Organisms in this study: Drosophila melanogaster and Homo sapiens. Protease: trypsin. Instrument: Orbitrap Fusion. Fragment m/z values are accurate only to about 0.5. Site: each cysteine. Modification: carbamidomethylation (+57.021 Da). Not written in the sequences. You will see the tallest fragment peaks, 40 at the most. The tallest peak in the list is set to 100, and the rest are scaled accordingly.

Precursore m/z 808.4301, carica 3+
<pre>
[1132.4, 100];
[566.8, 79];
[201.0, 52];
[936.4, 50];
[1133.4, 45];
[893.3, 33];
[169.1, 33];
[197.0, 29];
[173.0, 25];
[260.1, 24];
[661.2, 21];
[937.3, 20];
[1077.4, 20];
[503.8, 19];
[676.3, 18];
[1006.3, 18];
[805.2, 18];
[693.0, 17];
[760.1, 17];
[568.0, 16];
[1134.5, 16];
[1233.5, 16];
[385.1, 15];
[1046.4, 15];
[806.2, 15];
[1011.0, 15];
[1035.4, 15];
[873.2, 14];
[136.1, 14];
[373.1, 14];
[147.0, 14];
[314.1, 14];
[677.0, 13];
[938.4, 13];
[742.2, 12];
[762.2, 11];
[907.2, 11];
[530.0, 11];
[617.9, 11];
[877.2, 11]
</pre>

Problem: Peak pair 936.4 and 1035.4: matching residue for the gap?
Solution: The residue mass of valine (V) is 99.1, which matches the gap of 99.0.

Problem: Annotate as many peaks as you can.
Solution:
mz,ion
147.0,y1 +K
260.1,y2 +L
373.1,y3 +I
676.3,y6 +GFV
805.2,y7 +E
936.4,y8 +M
1035.4,y9 +V
1132.4,y10 +P
566.8,y10^2
1233.5,y11 +T
201.0,b2 +AE
314.1,b3 +L
385.1,b4 +A
893.3,b8
1006.3,b9 +L
503.8,b9^2
1077.4,b10 +A
1011.0,y18-H2O^2
173.0,a2
136.1,immonium Y
937.3,y8 isotope
1133.4,y10 isotope

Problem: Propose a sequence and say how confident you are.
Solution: AELATDEYLALTPVMEGFVILK
How sure: high

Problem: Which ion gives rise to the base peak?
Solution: m/z 1132.4, ion y10, the last 10 residues (PVMEGFVILK), charge 1+.